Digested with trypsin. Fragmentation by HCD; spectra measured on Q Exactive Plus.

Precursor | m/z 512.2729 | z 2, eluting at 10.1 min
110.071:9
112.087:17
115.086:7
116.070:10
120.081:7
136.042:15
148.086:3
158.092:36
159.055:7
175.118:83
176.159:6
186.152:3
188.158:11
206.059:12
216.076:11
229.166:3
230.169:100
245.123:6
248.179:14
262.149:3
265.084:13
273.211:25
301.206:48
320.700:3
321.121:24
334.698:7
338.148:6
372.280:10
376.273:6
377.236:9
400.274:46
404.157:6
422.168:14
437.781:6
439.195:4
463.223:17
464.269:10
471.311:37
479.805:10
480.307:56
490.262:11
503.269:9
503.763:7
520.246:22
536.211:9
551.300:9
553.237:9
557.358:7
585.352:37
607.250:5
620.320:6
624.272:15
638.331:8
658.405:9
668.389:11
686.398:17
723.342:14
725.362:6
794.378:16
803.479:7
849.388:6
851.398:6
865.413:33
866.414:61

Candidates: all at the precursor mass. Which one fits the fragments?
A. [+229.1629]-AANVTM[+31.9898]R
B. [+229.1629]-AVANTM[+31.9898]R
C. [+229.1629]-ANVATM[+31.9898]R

B, i.e. [+229.1629]-AVANTM[+31.9898]R. Tally of matched b and y ions: 7 for A, 11 for B and 7 for C.

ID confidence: 90%
Identified fragments: 112.087 [immonium R-NH3], 158.092 [y1-NH3], 175.118 [y1], 230.169 [intact tag], 265.084 [internal TM[+31.9898]], 273.211 [a1], 301.206 [b1], 321.121 [y2-NH3], 338.148 [y2], 372.280 [a2], 400.274 [b2], 422.168 [y3-NH3], 439.195 [y3], 471.311 [b3], 503.269 [parent-H2O(2+)], 503.763 [parent-NH3(2+)], 536.211 [y4-NH3], 553.237 [y4], 557.358 [a4], 585.352 [b4], 607.250 [y5-NH3], 624.272 [y5], 658.405 [a5], 668.389 [b5-H2O], 686.398 [b5], 723.342 [y6]